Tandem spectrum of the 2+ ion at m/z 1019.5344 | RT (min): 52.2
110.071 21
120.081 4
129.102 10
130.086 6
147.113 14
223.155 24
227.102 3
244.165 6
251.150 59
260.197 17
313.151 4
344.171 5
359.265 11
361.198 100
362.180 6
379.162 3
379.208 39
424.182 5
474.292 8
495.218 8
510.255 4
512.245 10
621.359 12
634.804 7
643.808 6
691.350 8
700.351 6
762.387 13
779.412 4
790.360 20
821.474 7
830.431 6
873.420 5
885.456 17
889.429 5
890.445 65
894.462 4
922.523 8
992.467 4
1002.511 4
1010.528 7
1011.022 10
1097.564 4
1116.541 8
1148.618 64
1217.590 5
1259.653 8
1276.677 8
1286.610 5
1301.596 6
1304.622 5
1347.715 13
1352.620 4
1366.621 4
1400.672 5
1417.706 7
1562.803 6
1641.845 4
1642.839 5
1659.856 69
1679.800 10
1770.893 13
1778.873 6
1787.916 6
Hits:
  HLQPSQAQPETSIFDVLK, 99%
Calculated monoisotopic mass: 2037.0531 Da
Intensity explained: 89%
Cleavages seen: 14 of 17
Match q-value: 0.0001
Source protein: Transforming acidic coiled-coil-containing protein 2 (TACC2, O95359)
Precursor neutral mass: 2037.054 Da
Peak assignments:
110.07  immonium H
120.08  immonium F
129.10  y1-18
130.09  y1-17
147.11  y1
223.16  a2
227.10  int PE
251.15  b2
260.20  y2
313.15  int QPS
359.27  y3
361.20  b3-18
362.18  b3-17
379.21  b3
474.29  y4
512.25  int PSQAQ
621.36  y5
643.81  b12-18^2
691.35  b6
700.35  b13-18^2
762.39  b7
821.47  y7
830.43  y15^2
873.42  b8-17
885.46  y16-18^2
890.45  b8
894.46  y16^2
922.52  y8
1010.53  precursor-18^2
1011.02  precursor-17^2
1116.54  b10
1148.62  y10
1217.59  b11
1259.65  y11-17
1276.68  y11
1286.61  b12-18
1304.62  b12
1347.72  y12
1400.67  b13-17
1417.71  b13
1562.80  y14
1641.85  y15-18
1642.84  y15-17
1659.86  y15
1679.80  b15
1770.89  y16-17
1778.87  b16
1787.92  y16

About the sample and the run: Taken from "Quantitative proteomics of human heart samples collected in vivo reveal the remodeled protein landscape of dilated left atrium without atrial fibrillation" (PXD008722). In terms of species, the sample is from Homo sapiens. Conditions of this sample: material: right atrium biopsy; clinical group: mitral valve regurgitation; fraction: 2. The protease used was trypsin. MS/MS on Q Exactive, fragmentation by HCD.